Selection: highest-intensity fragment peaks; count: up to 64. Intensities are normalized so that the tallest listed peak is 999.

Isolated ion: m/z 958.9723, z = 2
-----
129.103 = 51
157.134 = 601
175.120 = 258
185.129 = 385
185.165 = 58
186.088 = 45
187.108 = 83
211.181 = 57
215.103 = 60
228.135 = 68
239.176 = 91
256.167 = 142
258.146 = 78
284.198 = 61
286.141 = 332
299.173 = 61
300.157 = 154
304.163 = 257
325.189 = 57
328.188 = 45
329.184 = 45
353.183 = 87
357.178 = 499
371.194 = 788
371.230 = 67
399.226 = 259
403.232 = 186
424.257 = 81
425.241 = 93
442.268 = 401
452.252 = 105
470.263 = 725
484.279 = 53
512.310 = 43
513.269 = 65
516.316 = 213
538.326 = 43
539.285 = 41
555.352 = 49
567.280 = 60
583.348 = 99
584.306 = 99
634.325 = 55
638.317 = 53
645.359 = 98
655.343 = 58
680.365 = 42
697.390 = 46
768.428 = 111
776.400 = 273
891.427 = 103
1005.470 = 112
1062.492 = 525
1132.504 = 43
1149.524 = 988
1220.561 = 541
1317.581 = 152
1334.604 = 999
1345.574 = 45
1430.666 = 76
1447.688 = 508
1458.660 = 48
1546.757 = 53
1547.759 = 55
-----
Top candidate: AIADVINASGNDMELVER
Conf.: confident
Mods: none | Calculated mass: 1915.9309 Da | Share of listed intensity explained: 84% | Observed mass: 1915.930 Da
Annotated peaks:
- 157.134: a2
- 175.120: y1
- 185.129: b2
- 186.088: int NA
- 187.108: int DV-CO
- 215.103: int DV
- 228.135: int IN
- 256.167: b3
- 286.141: int ADV
- 299.173: int INA
- 300.157: int IAD
- 304.163: y2
- 328.188: int DVI
- 353.183: b4-H2O
- 371.194: b4
- 399.226: int IADV
- 403.232: y3
- 442.268: a5
- 452.252: b5-H2O
- 470.263: b5
- 516.316: y4
- 555.352: a6
- 583.348: b6
- 645.359: y5
- 680.365: b7-NH3
- 697.390: b7
- 768.428: b8
- 776.400: y6
- 891.427: y7
- 1005.470: y8
- 1062.492: y9
- 1132.504: y10-NH3
- 1149.524: y10
- 1220.561: y11
- 1317.581: y12-NH3
- 1334.604: y12
- 1430.666: y13-NH3
- 1447.688: y13
- 1546.757: y14
- 1547.759: y14 iso1

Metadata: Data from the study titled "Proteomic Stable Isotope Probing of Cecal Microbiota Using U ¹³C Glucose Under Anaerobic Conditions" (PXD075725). Proteomic stable isotope probing was used to identify active members of mouse cecal microbiota that assimilate carbon from glucose. Cecal microbiota were incubated anaerobically in deoxygenated M9 medium with 100% U-13C glucose, and proteins were analysed by metaproteomics to measure 13C incorporation. Conditions of this sample: organism: mouse cecal microbiota; treatment: 100% U-13C glucose labelling; medium: deoxygenated M9 medium with 0.3 g/L sodium thioglycolate; setting: anaerobic incubation. Protein cleavage by trypsin. Instrument and fragmentation method: Orbitrap Fusion Lumos, HCD.